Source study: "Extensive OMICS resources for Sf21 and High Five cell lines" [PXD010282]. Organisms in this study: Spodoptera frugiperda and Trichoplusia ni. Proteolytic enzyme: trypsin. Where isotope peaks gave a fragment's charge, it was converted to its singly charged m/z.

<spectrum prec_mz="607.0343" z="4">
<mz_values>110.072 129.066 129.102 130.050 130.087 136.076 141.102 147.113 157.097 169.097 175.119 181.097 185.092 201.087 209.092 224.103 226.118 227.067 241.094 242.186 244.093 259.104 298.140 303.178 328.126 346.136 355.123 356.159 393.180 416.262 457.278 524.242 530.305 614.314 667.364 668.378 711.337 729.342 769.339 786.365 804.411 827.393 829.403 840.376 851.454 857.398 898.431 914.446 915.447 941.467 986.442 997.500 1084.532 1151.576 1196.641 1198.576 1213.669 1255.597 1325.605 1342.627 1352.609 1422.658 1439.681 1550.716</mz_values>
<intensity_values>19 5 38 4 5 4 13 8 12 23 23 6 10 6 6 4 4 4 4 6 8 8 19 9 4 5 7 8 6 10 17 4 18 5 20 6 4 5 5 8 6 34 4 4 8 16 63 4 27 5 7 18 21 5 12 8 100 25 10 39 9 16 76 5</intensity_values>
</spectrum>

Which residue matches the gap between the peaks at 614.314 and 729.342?
The two peaks differ by 115.028; this matches aspartate (D), residue mass 115.027.

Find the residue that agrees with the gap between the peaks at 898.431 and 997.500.
The interval measures 99.069 and matches valine (V), residue mass 99.068.

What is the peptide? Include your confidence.
LKEDQDGAEPSGNSVAC[Carbamidomethyl]HNLQR
P(correct): 0.98

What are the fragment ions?
175.12,y1
303.18,y2
416.26,y3
530.31,y4
667.36,y5
827.39,y6
898.43,y7
997.50,y8
1084.53,y9
1198.58,y10
1255.60,y11
1342.63,y12
1439.68,y13
242.19,b2
614.31,b5
729.34,b6
786.37,b7
857.40,b8
986.44,b9
1325.61,y12-NH3
1422.66,y13-NH3
1550.72,y14-H2O
711.34,b6-H2O
769.34,b7-NH3
840.38,b8-NH3
829.40,a8
129.07,internal GA
157.10,internal PS-CO
185.09,internal PS
201.09,internal AE
241.09,internal SGN-H2O
244.09,internal DQ
259.10,internal SGN
298.14,internal AEP
346.14,internal SGNS
356.16,internal PSGN
110.07,H immonium